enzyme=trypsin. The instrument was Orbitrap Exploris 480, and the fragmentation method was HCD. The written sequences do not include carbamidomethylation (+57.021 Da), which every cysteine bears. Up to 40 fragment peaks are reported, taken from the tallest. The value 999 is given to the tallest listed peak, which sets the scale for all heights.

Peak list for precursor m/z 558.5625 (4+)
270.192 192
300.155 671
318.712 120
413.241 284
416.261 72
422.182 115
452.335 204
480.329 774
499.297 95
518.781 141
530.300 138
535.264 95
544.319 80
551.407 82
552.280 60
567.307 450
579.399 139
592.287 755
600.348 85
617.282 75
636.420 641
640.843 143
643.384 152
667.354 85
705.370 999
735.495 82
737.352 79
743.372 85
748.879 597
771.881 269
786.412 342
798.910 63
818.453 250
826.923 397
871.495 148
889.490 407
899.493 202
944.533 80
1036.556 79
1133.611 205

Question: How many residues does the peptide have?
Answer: Peptide length = 20 residues.

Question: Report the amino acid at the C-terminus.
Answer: Arginine, i.e. R.

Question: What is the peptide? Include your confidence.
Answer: RLPIVGVSEFPHLGETPVQR (prob. 0.99)

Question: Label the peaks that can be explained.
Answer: 270.19 b2, 318.71 b6(2+), 452.34 a4, 480.33 b4, 499.30 y4, 518.78 y9(2+), 551.41 a5, 567.31 y10(2+), 579.40 b5, 600.35 y5, 636.42 b6, 640.84 y11(2+), 705.37 y12(2+), 735.50 b7, 748.88 y13(2+), 786.41 y7, 826.92 y15(2+), 899.49 y8, 1036.56 y9, 1133.61 y10
Apparently also in the isolation window: DIAIIGLSCR, 2+, precursor 559.31. Ions: 300.16 b3, 413.24 b4, 422.18 y3, 535.26 y4, 592.29 y5, 818.45 y7, 889.49 y8